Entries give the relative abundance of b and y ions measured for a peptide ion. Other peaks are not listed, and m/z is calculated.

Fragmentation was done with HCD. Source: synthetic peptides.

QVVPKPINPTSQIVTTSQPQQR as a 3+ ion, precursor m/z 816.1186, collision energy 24
175.119 6 y(1)
228.134 19 b(2)
303.178 3 y(2)
327.203 23 b(3)
372.193 1 y(6)++
422.717 1 y(7)++
424.255 1 b(4)
431.236 2 y(3)
473.241 4 y(8)++
522.775 5 y(9)++
528.289 100 y(4)
537.819 5 b(10)++
579.317 2 y(10)++
581.335 5 b(11)++
643.347 2 y(11)++
645.364 36 b(12)++
649.403 2 b(6)
656.347 23 y(5)
701.906 49 b(13)++
743.379 39 y(6)
751.440 24 b(14)++
762.487 3 b(7)
785.913 4 y(14)++
801.964 10 b(15)++
844.427 36 y(7)
852.488 5 b(16)++
876.530 8 b(8)
896.004 3 b(17)++
945.475 76 y(8)
948.003 2 y(17)++
960.033 6 b(18)++
1044.543 77 y(9)
1060.577 14 y(19)++
1074.631 4 b(10)
1110.111 6 y(20)++
1157.627 12 y(10)
1159.645 2 y(21)++
1161.663 4 b(11)
1285.686 4 y(11)
1289.721 4 b(12)
1372.718 4 y(12)
1402.805 5 b(13)
1501.874 2 b(14)

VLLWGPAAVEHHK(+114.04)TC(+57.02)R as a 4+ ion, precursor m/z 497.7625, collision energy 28
213.160 22 b(2)
326.244 3 b(3)
394.193 1 y(8)+++
408.201 2 y(5)++
417.872 1 y(9)+++
436.197 2 y(3)
473.902 23 y(11)+++
476.730 5 y(6)++
492.909 12 y(12)+++
541.251 4 y(7)++
554.935 10 y(13)+++
569.345 6 b(5)
590.786 12 y(8)++
592.630 4 y(14)+++
626.304 20 y(9)++
661.823 19 y(10)++
678.335 3 y(4)
710.349 27 y(11)++
738.860 100 y(12)++
815.394 5 y(5)
831.900 23 y(13)++
952.453 3 y(6)
1081.496 2 y(7)

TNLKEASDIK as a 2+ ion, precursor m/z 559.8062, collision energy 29
147.113 48 y(1)
216.098 92 b(2)
260.197 100 y(2)
329.182 17 b(3)
395.719 4 y(7)++
430.211 2 b(8)++
452.261 11 y(8)++
457.277 2 b(4)
462.256 5 y(4)
509.282 13 y(9)++
533.293 17 y(5)
586.320 11 b(5)
657.357 6 b(6)
662.336 42 y(6)
790.430 43 y(7)
859.416 65 b(8)
903.515 28 y(8)
972.500 9 b(9)